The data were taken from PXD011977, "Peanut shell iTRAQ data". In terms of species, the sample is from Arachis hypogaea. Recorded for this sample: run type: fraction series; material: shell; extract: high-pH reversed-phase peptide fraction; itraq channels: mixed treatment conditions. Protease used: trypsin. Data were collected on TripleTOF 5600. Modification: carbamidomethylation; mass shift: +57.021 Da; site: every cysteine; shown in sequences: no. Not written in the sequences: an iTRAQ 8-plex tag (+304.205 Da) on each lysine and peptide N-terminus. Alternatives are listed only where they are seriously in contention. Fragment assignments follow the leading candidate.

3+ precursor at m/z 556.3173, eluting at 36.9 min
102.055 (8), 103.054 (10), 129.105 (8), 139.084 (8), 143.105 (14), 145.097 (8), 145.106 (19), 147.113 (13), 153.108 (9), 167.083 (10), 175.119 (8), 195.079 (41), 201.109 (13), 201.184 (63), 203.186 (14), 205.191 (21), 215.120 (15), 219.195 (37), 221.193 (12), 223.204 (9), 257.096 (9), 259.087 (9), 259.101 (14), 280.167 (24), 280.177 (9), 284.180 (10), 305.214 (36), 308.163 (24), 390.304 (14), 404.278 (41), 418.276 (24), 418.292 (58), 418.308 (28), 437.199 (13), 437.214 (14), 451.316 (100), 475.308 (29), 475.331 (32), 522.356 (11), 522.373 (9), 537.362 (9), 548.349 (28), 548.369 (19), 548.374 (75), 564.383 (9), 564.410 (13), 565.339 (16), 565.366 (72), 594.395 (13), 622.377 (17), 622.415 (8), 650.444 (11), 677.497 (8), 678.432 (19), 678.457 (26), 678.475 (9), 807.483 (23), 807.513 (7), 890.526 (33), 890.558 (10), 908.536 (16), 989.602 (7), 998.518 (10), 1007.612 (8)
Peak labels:
b(1) 404.278
y(1) 451.316
b(2) 475.308
y(2) 522.356
a(3) 594.395
b(3) 622.377
b(6) 998.518
Call: VAFFNDFAK (90%)
Modified residues: only the fixed ones
Elemental formula: C66[13C]14H119N17[15N]2O19
Theoretical neutral mass: 1665.9340 Da
Matched intensity: 17%
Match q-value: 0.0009
Order taken from the database: F4-D6